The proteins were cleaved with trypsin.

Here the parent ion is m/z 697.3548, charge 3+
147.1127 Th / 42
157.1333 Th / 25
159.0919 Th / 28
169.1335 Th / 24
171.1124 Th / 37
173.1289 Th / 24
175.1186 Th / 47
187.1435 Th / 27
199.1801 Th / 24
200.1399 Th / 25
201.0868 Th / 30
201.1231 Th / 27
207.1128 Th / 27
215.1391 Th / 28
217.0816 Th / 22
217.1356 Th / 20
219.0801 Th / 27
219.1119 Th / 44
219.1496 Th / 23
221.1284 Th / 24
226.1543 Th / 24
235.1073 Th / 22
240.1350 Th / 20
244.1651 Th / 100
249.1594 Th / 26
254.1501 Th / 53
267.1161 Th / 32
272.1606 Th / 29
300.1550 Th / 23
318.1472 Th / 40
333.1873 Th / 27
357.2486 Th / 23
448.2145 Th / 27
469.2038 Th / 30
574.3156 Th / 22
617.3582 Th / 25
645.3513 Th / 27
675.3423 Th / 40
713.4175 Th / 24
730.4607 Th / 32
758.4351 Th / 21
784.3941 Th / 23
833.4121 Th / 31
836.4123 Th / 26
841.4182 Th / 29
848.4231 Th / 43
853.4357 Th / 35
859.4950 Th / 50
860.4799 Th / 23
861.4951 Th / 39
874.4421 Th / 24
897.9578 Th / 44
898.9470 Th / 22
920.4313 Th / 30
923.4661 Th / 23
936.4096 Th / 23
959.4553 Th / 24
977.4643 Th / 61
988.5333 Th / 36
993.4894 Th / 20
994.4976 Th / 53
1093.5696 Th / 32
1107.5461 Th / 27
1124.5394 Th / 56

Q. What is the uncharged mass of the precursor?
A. Evaluating 3 × (m/z − 1.00728) gives 2089.043 Da.

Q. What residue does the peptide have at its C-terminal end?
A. It is arginine (R).

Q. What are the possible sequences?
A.
1. LTGLPENQIFGSGTNLDSAR, 99%

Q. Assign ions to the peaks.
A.
y1 175.1186
a2 187.1435
b2 215.1391
a3 244.1651
b3-18 254.1501
b3 272.1606
y3 333.1873
y4 448.2145
PENQ internal 469.2038
y6 675.3423
y8 833.4121
b8-17 836.4123
b8 853.4357
y10-18 959.4553
y10 977.4643
y11 1124.5394

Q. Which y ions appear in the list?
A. y1, y3, y4, y6, y8, y10 and y11.

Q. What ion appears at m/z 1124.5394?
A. The peak at m/z 1124.5394 is y11: the last 11 residues (FGSGTNLDSAR), charge 1+.

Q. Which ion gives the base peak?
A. m/z 244.1651 is identified as a3, representing the first 3 residues (LTG), charge 1+, minus CO.